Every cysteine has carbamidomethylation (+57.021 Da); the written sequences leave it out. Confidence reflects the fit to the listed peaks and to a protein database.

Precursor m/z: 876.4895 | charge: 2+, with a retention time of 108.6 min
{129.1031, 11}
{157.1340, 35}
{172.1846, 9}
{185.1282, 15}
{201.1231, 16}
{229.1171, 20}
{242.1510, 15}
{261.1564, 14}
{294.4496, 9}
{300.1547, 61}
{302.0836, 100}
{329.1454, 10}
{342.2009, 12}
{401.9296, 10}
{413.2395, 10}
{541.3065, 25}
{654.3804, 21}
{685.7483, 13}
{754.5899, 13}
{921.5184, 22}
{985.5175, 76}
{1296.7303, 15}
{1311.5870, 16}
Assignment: DIALQLLPHLM(ox)TTAAK
Match probability: 90%
Modifications: oxidation on M11 | Calculated monoisotopic mass: 1750.9651 Da | Explained intensity: 60% | Bonds covered: 6 of 15 | Protein: Threonine synthase (BSQ49_00340, A0A3S6QLX5) | Position in protein: 114-129
Assignments: y9 = 985.5175 | b2 = 229.1171 | b3 = 300.1547 | b4 = 413.2395 | b5 = 541.3065 | b6 = 654.3804 | y1-H2O = 129.1031 | y9-CH4SO = 921.5184 | a2 = 201.1231 | int. IA-CO = 157.1340 | int. IA = 185.1282 | int. LQ = 242.1510

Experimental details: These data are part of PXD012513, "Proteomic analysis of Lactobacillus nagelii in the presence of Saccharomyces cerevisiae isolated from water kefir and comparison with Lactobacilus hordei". The sample: organism: Liquorilactobacillus hordei; strain: TMW 1.1822; material: whole culture cells; treatment: none (single culture); time: 10 hour; medium: water kefir medium. Digestion was done with trypsin. Acquisition: HCD on Q Exactive HF.